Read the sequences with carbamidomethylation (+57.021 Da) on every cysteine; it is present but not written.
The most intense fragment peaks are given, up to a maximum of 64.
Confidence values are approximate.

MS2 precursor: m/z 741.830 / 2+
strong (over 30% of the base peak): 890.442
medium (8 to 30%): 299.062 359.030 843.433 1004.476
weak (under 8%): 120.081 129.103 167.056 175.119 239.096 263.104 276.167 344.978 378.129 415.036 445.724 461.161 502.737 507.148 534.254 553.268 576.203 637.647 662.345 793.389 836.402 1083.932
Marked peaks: {"y1": 175.119, "y2": 276.167, "y4": 534.254, "y5": 662.345, "y6": 793.389, "y7": 890.442, "y7(2+)": 445.724, "y8": 1004.476, "y9(2+)": 553.268, "b2": 263.104, "b3": 378.129, "b4-H2O": 461.161, "b5-NH3": 576.203, "imm F": 120.081}
Peptide call: FDDTNPMKEETR, almost certain, 99%
Modified residues: none | Theoretical neutral mass: 1481.6457 Da | Matched intensity: 75% | Protein's organism: Toxoplasma gondii

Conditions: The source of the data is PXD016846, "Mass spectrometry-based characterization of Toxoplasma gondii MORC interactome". The study's record names Toxoplasma gondii RH and Toxoplasma gondii PRU. Recorded for this sample: genotype: HA-Flag-tagged MORC, ku80 knockout; material: parasite cell extract, affinity purified eluate gel band; treatment: anti-FLAG pull-down of MORC. Proteins were subjected to digestion with trypsin.